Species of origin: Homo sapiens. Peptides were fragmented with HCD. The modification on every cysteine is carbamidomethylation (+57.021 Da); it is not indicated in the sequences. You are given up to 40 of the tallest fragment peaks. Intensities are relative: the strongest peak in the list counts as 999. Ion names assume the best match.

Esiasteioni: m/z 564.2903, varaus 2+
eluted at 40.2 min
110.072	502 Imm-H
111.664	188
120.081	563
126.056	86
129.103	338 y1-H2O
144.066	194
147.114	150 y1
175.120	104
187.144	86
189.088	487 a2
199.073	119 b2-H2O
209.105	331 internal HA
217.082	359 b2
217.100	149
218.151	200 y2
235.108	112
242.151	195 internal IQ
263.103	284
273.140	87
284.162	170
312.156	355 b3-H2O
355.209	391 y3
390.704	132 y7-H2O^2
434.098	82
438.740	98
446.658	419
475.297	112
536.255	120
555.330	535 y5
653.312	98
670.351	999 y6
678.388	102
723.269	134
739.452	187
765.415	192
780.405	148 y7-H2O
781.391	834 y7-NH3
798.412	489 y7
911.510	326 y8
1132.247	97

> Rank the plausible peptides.
1. DTIQDSLHAK	high, 99%

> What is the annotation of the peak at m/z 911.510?
m/z 911.510 = y8; the last 8 residues (IQDSLHAK), charge 1+.